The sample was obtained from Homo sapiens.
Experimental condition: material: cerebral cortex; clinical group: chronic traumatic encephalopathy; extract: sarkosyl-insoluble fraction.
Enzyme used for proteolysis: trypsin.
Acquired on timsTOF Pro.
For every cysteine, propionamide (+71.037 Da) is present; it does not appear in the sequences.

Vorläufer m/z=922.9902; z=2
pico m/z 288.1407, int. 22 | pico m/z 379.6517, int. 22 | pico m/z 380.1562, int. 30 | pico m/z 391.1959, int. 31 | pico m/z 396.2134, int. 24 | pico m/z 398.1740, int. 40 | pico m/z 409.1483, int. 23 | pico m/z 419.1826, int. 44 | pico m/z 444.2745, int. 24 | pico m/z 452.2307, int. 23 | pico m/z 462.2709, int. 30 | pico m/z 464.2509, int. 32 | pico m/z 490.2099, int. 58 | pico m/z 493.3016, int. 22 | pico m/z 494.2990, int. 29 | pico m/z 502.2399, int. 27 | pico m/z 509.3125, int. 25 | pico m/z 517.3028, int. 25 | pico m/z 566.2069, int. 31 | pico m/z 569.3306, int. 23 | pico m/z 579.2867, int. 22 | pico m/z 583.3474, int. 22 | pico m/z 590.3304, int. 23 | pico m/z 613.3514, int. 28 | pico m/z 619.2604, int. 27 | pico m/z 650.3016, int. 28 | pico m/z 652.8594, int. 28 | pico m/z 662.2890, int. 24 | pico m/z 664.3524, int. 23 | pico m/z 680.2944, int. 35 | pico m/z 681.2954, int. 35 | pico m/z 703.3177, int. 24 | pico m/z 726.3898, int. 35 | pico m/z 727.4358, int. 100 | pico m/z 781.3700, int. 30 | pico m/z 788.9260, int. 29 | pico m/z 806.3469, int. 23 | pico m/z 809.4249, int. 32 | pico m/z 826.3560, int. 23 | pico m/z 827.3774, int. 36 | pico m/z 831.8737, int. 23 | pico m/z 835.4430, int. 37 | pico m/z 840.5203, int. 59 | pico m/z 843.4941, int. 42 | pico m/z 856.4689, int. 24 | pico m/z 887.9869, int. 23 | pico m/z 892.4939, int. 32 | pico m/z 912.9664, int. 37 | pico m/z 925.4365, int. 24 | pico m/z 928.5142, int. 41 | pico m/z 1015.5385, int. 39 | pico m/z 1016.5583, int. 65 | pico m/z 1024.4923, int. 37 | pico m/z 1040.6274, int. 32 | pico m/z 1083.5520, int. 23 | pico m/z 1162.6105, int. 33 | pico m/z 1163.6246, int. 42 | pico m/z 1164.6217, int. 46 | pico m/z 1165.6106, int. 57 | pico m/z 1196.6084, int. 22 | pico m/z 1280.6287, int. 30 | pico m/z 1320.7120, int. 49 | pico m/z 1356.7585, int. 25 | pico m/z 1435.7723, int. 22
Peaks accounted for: 517.3028 = y4, 727.4358 = y6, 840.5203 = y7, 1040.6274 = y9, 288.1407 = b2, 419.1826 = b3, 490.2099 = b4, 613.3514 = y5-NH3
Best candidate: CLMAWESIIPLLQEK
Estimated confidence: almost certain
Molecular formula: C84H137N19O23S2
Bond coverage: 7 of 14
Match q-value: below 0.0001
Source protein: Sorting nexin-30 (SNX30, Q5VWJ9)
Residues: 419-433
Measured neutral mass: 1843.966 Da
Residues whose order the peaks leave open: C1-L2, W5-E6, S7-I8, P10-L11, L12-K15